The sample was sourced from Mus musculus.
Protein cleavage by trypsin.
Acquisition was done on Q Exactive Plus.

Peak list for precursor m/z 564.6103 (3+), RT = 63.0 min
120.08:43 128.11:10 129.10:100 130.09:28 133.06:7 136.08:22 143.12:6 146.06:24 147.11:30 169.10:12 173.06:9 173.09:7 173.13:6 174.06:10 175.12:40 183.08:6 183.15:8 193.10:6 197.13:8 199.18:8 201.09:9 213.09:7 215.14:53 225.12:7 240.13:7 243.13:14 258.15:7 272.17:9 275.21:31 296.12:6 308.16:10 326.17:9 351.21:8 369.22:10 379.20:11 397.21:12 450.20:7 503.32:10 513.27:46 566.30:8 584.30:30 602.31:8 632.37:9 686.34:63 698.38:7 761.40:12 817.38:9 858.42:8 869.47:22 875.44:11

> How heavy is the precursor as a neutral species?
By the relation M = (m/z − 1.00728) × 3, M is 1690.809 Da.

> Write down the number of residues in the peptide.
14 amino acid residues.

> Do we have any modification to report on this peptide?
No, none to report.

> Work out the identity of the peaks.
129.10 y1-H2O+
130.09 y1-NH3+
147.11 y1+
240.13 b2-H2O+
258.15 b2+
275.21 y2+
503.32 y4+
632.37 y5+
686.34 b6+
761.40 y6+
817.38 b7+
858.42 y7-NH3+
875.44 y7+

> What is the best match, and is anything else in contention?
KEAELDMNEELDKK (confidence 99%)

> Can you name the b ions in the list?
b2, b6 and b7.

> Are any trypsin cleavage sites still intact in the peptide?
2, on the C-terminal side of K1 and K13.